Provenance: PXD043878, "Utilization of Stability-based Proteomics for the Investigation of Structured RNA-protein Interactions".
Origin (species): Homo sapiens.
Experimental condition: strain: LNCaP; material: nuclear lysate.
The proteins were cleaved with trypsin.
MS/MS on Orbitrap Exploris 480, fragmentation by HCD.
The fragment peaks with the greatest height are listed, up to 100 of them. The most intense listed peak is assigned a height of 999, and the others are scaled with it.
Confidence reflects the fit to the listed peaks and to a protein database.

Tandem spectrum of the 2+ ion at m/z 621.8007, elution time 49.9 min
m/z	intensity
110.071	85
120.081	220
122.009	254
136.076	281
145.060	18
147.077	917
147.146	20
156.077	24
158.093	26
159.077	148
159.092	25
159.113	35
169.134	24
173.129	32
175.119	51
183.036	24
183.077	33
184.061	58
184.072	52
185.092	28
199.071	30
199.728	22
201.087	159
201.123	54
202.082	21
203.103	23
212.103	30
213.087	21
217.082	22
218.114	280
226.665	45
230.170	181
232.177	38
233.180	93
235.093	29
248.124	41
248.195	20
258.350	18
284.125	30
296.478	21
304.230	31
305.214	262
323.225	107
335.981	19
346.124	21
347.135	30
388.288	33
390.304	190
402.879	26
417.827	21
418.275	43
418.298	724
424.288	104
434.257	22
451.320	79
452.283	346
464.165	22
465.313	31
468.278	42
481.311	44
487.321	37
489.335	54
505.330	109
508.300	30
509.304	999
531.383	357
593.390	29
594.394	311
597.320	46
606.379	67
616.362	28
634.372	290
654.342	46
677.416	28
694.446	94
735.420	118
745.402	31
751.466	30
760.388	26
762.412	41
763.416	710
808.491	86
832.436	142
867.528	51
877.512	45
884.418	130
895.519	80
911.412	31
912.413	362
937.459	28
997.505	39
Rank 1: (+304.21)-ISEEC(+45.99)IAQ
ID confidence: very high, 99%
Elemental formula: C45[13C]7H88N10[15N]2O18S2
Calculated monoisotopic mass: 1241.5957 Da
Explained intensity: 43%
Cleavages seen: 7 of 7
From protein: Tyrosine--tRNA ligase, cytoplasmic (YARS1, P54577)
Protein positions: 497-504
Protein's organism: Homo sapiens
Peptide ends: one end was not made by the enzyme
What each peak is: {"y(1)": 147.077, "y(2)-NH3": 201.087, "y(2)": 218.114, "whole tag": 305.214, "SEE internal": 346.124, "a(1)": 390.304, "b(1)": 418.298, "b(2)-H2O": 487.321, "b(2)": 505.330, "a(3)": 606.379, "b(3)-H2O": 616.362, "b(3)": 634.372, "a(4)": 735.420, "b(4)-H2O": 745.402, "b(4)": 763.416, "a(5)": 884.418, "b(5)": 912.413}